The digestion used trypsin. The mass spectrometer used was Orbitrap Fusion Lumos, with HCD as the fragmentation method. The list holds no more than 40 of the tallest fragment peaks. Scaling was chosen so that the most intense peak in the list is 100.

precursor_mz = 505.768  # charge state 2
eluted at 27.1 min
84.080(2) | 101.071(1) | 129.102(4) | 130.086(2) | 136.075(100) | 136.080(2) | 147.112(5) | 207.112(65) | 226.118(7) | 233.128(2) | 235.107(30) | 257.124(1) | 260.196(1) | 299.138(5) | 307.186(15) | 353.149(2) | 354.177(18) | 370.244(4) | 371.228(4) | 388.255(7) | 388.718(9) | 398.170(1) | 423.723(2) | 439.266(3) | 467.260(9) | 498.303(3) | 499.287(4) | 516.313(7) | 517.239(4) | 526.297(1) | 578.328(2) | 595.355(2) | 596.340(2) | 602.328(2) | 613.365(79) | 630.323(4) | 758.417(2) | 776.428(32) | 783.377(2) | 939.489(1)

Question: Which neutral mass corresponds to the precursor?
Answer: 1009.521 Da, which is the difference m/z − 1.00728 multiplied by 2.

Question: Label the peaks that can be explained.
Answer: {"147.112": "y1 +K", "260.196": "y2 +I", "388.255": "y3 +Q", "516.313": "y4 +Q", "613.365": "y5 +P", "307.186": "y5 2+", "776.428": "y6 +Y", "388.718": "y6 2+", "939.489": "y7 +Y", "235.107": "b2 +AY", "398.170": "b3 +Y", "129.102": "y1-H2O", "130.086": "y1-NH3", "370.244": "y3-H2O", "371.228": "y3-NH3", "498.303": "y4-H2O", "499.287": "y4-NH3", "596.340": "y5-NH3", "207.112": "a2", "226.118": "int PQ", "257.124": "int QQ", "354.177": "int PQQ", "467.260": "int PQQI", "517.239": "int YPQQ", "84.080": "imm(K-NH3)", "101.071": "imm(Q)", "136.075": "imm(Y)"}

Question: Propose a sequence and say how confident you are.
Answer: AYYPQQIK (0.99)

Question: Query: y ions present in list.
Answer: y1, y2, y3, y4, y5, y6 and y7.

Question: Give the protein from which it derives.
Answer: Cell envelope biogenesis protein LolA (CTM58_10055, A0A2M8TQ75), residues 155 to 162 (shared; other genes: 3).

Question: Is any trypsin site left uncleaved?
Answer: It has none.